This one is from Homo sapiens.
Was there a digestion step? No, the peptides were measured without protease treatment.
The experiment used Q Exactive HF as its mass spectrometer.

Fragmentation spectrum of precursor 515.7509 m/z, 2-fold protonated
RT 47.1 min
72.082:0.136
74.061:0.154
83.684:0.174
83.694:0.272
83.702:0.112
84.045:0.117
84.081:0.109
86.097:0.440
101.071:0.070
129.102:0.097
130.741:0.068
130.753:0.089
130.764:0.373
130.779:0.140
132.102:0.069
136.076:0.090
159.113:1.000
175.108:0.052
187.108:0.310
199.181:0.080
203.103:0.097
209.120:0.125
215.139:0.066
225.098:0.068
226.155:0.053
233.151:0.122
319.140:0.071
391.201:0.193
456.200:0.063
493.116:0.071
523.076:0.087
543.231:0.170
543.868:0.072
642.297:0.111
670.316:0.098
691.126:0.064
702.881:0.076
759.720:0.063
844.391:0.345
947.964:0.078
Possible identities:
1. SVTTVSHNW: 0.99
Mods: none
Formula: C45H67N13O15
Error: -0.7 ppm
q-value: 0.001
Protein's organism: Homo sapiens
Measured neutral mass: 1029.487 Da
Ion assignments:
72.082:0.136 <imm(V)>
74.061:0.154 <imm(T)>
83.684:0.174 <unknown>
83.694:0.272 <unknown>
83.702:0.112 <unknown>
84.045:0.117 <unknown>
84.081:0.109 <unknown>
86.097:0.440 <unknown>
101.071:0.070 <unknown>
129.102:0.097 <unknown>
130.741:0.068 <unknown>
130.753:0.089 <unknown>
130.764:0.373 <unknown>
130.779:0.140 <unknown>
132.102:0.069 <unknown>
136.076:0.090 <unknown>
159.113:1.000 <a2>
175.108:0.052 <unknown>
187.108:0.310 <b2>
199.181:0.080 <unknown>
203.103:0.097 <unknown>
209.120:0.125 <unknown>
215.139:0.066 <unknown>
225.098:0.068 <unknown>
226.155:0.053 <unknown>
233.151:0.122 <unknown>
319.140:0.071 <y2>
391.201:0.193 <unknown>
456.200:0.063 <y3>
493.116:0.071 <unknown>
523.076:0.087 <unknown>
543.231:0.170 <y4>
543.868:0.072 <unknown>
642.297:0.111 <y5>
670.316:0.098 <unknown>
691.126:0.064 <unknown>
702.881:0.076 <unknown>
759.720:0.063 <unknown>
844.391:0.345 <y7>
947.964:0.078 <unknown>